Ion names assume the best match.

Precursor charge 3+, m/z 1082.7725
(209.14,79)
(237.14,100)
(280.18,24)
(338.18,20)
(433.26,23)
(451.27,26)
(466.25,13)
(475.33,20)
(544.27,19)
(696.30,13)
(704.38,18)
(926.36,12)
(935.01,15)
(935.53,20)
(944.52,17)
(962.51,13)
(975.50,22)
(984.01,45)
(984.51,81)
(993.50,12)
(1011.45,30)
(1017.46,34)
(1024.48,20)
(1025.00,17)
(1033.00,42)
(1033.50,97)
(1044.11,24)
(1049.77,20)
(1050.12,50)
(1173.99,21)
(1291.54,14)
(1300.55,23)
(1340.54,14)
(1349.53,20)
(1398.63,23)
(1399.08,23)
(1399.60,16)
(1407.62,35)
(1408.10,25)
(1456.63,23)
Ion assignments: 280.18 y(2)+ +EK[Label:2H(4)]; 466.25 y(4)+ +AD; 696.30 y(6)+ +DD; 926.36 y(8)+ +DD; 237.14 b(2)+ +HV; 338.18 b(3)+ +T; 451.27 b(4)+ +L; 1173.99 y(21)-H3PO4++; 1349.53 y(24)-H3PO4++; 1456.63 y(26)-H3PO4++; 433.26 b(4)-H2O+; 704.38 b(7)-H3PO4+; 209.14 a(2)+; 1050.12 prec-H3PO4+++
Match: HVTLPSS[Phospho]PR[Label:13C(6)]SNT[Phospho]PMGDK[Label:2H(4)]DDDDDDDADEK[Label:2H(4)]
Probability: 0.55
Competing matches: HVTLPSS[Phospho]PR[Label:13C(6)]S[Phospho]NTPMGDK[Label:2H(4)]DDDDDDDADEK[Label:2H(4)], probability 0.25; anything else, probability 0.20
The site of the modification is ambiguous.
Neutral mass: 3245.296 Da

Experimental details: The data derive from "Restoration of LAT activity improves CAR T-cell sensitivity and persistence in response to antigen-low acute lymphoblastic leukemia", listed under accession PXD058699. Species sampled: Homo sapiens. Conditions of this sample: strain: Jurkat (CD22BBz CAR clone) co-incubated with NALM6; material: cells; time: 15 min co-incubation; extract: phosphopeptides (TiO2 and Fe-NTA enrichment); fraction: high pH fraction 6. The sample was digested using trypsin. MS instrument: Q Exactive HF-X | fragmentation: HCD.